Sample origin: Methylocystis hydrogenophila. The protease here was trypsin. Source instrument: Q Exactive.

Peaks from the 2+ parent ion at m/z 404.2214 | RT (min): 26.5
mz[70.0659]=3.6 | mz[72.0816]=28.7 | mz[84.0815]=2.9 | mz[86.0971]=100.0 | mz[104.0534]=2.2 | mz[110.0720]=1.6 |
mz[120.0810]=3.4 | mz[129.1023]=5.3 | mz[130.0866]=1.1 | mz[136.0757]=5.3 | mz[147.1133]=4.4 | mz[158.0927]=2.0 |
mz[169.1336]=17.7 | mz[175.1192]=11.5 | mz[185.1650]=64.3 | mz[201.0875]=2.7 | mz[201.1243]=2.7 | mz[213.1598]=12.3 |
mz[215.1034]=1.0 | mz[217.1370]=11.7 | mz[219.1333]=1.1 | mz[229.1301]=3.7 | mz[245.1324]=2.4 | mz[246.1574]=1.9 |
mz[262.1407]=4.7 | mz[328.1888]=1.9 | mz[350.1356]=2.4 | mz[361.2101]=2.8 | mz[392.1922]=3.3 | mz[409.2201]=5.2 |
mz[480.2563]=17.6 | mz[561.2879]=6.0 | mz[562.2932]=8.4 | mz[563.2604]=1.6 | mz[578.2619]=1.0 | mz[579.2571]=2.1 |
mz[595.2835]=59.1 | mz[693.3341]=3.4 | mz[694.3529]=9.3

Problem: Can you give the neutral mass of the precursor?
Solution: Subtract 1.00728 from the m/z and multiply the result by 2: 806.428 Da.

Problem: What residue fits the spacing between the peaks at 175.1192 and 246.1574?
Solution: The peaks are 71.0382 apart, matching alanine (A) with residue mass 71.0371.

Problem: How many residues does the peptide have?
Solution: Number of residues: 7.

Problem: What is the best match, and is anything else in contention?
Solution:
  LVDAYAR [very high]

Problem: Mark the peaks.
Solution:
ion	m/z
y(1)	175.1192
y(2)	246.1574
y(3)	409.2201
y(4)	480.2563
y(5)	595.2835
y(6)	694.3529
b(2)	213.1598
b(3)	328.1888
b(5)	562.2932
y(1)-NH3	158.0927
y(2)-NH3	229.1301
y(3)-NH3	392.1922
y(5)-NH3	578.2619
a(2)	185.1650
internal VD	215.1034
internal DAY	350.1356
imm(V)	72.0816
imm(L/I)	86.0971
imm(Y)	136.0757